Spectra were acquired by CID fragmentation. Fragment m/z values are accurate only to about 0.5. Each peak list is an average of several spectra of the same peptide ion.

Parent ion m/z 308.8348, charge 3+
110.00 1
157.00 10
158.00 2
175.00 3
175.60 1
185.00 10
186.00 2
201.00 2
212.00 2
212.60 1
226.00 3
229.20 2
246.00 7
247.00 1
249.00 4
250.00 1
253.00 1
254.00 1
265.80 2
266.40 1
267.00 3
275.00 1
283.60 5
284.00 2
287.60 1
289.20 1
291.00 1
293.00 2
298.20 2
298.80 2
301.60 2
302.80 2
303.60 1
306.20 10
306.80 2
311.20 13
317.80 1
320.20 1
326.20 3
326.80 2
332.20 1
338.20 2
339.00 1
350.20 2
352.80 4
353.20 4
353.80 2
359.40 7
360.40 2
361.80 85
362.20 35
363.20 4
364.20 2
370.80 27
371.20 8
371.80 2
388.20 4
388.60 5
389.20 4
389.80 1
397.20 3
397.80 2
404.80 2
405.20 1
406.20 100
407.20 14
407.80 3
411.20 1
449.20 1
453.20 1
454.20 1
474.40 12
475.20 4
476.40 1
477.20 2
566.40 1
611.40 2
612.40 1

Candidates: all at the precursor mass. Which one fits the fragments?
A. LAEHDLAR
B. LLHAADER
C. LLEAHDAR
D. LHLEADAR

LAEHDLAR (A). Matched b and y ion counts: 12 for A, 6 for B, 4 for C and 5 for D.

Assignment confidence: 99%
Ion assignments: a2 or y1-H2O (157.00), y1 (175.00), b2 (185.00), b5++ (283.60), y5++ (306.20), y6-H2O++ (361.80), y6++ (370.80), y7++ (406.20), y4 (474.40), y4 M+1 (475.20), y5 (611.40), y5 M+1 (612.40)